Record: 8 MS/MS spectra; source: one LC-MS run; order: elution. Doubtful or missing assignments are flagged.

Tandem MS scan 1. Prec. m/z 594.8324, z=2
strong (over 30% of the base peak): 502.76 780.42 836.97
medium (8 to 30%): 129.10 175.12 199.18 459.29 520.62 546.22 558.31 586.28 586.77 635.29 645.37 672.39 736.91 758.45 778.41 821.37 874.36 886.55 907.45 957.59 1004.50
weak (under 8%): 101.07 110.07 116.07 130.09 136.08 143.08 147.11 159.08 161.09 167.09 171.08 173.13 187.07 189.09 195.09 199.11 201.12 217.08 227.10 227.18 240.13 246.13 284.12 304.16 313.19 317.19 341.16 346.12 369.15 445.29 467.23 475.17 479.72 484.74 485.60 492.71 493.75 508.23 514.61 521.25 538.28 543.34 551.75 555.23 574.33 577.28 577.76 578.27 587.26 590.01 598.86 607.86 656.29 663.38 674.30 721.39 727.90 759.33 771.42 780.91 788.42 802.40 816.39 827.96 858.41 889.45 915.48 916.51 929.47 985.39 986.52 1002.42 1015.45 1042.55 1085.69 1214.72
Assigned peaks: nothing assigned
Candidates, best first: no confident match
Some peaks fit a peptide that may have been co-isolated: DAPEGFDPSKK (2+), giving y1 = 147.11, b2 = 187.07, b3 = 284.12, y4 = 459.29, y6 = 721.39, y7 = 778.41, y8 = 907.45, y9 = 1004.50

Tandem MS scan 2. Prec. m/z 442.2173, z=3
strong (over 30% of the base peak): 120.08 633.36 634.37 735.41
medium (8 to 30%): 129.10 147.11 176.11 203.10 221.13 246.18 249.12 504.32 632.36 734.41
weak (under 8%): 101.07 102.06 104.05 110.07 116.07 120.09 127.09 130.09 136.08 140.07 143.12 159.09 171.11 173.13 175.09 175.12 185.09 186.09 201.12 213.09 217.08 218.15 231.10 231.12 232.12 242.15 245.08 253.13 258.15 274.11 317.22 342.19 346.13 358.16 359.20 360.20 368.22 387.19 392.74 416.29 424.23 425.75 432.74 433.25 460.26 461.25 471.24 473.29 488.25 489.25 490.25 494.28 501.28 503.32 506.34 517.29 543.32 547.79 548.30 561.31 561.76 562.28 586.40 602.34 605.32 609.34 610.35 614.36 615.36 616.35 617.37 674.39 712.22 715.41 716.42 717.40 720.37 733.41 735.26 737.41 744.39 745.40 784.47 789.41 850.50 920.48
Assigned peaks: nothing assigned
Candidates, best first: no peptide assigned

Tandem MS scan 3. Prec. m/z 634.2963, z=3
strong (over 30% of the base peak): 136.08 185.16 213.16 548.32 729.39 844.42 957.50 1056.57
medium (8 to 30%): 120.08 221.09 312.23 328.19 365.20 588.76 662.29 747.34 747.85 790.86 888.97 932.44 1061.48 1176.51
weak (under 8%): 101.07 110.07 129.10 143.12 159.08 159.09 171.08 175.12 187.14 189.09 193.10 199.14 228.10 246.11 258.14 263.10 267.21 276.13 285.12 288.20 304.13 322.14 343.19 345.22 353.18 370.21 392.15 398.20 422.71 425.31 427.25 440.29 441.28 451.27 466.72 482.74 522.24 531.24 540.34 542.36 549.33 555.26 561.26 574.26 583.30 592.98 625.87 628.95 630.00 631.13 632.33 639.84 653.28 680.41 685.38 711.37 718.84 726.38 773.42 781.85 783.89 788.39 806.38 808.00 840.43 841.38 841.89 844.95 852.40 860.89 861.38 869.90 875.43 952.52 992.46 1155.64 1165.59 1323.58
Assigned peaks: nothing assigned
Candidates, best first: no peptide assigned
Some peaks fit a peptide that may have been co-isolated: LVVLDPSAEGLR (2+), giving y1 = 175.12, b2 = 213.16, y2 = 288.20, b3 = 312.23, y3 = 345.22, b4 = 425.31, b5 = 540.34, y6 = 632.33, y7 = 729.39, y8 = 844.42, y9 = 957.50, y10 = 1056.57, y11 = 1155.64

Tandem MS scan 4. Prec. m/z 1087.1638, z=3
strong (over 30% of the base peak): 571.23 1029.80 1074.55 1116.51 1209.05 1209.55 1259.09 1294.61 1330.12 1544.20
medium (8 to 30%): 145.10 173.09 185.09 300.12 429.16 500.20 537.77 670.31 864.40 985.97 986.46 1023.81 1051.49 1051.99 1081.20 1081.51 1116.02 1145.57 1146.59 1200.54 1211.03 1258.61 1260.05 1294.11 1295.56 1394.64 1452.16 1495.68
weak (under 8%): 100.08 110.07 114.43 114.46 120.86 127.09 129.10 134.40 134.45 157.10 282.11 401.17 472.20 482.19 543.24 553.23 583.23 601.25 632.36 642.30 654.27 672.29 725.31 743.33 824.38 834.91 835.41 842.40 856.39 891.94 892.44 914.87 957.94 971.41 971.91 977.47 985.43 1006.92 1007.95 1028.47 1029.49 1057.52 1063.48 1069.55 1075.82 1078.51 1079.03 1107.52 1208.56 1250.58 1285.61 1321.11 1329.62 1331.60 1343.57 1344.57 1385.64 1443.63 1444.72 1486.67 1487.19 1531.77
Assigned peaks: nothing assigned
Candidates, best first: no reliable match

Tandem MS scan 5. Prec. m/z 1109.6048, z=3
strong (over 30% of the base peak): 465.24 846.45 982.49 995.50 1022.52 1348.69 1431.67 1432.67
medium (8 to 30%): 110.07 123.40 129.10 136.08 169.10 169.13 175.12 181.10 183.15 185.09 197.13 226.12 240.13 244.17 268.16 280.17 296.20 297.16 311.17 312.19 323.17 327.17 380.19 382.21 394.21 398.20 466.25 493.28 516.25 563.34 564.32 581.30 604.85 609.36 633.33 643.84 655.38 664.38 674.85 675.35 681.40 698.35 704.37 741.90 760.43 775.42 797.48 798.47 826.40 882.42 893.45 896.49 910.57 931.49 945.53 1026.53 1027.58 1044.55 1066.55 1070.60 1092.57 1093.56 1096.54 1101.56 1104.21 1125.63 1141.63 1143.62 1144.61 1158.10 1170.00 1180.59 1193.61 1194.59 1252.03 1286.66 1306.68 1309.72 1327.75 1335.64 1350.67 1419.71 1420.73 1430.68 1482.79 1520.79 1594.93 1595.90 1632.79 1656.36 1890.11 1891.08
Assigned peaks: nothing assigned
Candidates, best first: no confident match

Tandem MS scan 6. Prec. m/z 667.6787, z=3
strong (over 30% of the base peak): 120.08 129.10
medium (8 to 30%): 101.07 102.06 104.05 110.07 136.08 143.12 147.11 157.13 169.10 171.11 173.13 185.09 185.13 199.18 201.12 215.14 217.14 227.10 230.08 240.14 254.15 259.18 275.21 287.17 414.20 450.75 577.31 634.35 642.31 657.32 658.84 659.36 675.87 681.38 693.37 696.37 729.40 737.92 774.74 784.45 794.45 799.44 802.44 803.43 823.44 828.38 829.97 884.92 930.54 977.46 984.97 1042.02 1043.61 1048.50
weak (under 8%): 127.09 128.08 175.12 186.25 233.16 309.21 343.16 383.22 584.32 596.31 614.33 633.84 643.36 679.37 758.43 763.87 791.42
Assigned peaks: nothing assigned
Candidates, best first: unassigned

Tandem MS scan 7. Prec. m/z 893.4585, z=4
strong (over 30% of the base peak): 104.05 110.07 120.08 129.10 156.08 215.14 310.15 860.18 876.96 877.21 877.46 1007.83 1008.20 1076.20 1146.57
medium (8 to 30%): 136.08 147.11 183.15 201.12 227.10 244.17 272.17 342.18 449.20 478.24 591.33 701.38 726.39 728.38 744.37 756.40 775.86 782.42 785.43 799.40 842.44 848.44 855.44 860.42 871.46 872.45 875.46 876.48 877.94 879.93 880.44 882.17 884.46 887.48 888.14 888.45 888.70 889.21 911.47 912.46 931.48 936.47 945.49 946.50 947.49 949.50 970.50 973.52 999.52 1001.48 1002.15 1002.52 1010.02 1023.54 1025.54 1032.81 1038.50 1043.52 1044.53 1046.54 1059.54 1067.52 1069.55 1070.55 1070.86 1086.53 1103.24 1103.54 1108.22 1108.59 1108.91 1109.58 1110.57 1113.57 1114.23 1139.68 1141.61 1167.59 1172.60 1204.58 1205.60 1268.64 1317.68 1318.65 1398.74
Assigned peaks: nothing assigned
Candidates, best first: unassigned

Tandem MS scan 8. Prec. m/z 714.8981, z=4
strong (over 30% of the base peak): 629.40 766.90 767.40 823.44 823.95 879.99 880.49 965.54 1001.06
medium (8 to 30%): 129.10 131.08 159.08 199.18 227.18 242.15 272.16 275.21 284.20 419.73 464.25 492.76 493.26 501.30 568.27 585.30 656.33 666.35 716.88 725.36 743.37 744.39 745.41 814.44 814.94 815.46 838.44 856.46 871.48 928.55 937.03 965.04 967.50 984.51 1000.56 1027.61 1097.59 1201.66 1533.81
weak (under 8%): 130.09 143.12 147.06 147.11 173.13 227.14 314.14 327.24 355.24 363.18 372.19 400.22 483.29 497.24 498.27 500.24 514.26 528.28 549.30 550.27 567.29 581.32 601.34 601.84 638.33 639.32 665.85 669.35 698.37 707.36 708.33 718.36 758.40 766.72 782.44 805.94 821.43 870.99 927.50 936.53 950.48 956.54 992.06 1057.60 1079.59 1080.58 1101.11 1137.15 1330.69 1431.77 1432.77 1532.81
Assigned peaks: y1 = 147.11, y2 = 275.21, y4 = 501.30, y8 = 1000.56, y10 2+ = 601.84, y11 2+ = 666.35, y12 2+ = 716.88, y13 = 1533.81, y13 2+ = 767.40, y14 2+ = 823.95, y15 2+ = 880.49, y16 2+ = 937.03, y17 2+ = 965.54, y18 2+ = 1001.06, y19 2+ = 1057.60, y20 2+ = 1101.11, b2 = 159.08, b3 = 272.16, b4 = 400.22, b5 = 514.26, b6 = 585.30, b7 = 656.33, b8 = 743.37, b9 = 856.46, b10 = 927.50, b11 = 984.51, b12 = 1097.59, y1-H2O = 129.10, y1-NH3 = 130.09, y4-H2O = 483.29, y4-H2O 2+ = 242.15, y13-H2O 2+ = 758.40, y14-H2O 2+ = 814.94, y15-H2O 2+ = 871.48, y17-H2O 2+ = 956.54, y18-H2O 2+ = 992.06, b5-NH3 = 497.24, b6-H2O = 567.29, b6-NH3 = 568.27, b7-H2O = 638.33, b7-NH3 = 639.32, b8-H2O = 725.36, b9-H2O = 838.44, b11-NH3 = 967.50, b12-H2O = 1079.59, b12-NH3 = 1080.58, a2 = 131.08, int LL-CO = 199.18, int LL = 227.18, int GLL = 284.20, int IAGL = 355.24, K(ac) immonium = 143.12
Candidates, best first:
* SALQNAASIAGLLLTTECVITDK(ac)PEKK (confidence 90%)
Theoretical neutral mass: 2855.5314 Da; Explained intensity: 63%; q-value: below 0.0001

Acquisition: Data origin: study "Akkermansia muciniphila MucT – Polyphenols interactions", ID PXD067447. This sample is of Akkermansia muciniphila ATCC BAA-835 origin. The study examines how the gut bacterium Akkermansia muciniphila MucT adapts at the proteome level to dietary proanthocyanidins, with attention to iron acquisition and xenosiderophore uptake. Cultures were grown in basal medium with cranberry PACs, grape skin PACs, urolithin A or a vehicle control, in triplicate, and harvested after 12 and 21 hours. Sample details: strain: MucT (ATCC BAA-835); material: cells; medium: basal medium; treatment: vehicle control; time: 12 h. Protease for the digest: trypsin. Acquisition: HCD on Orbitrap Exploris 480.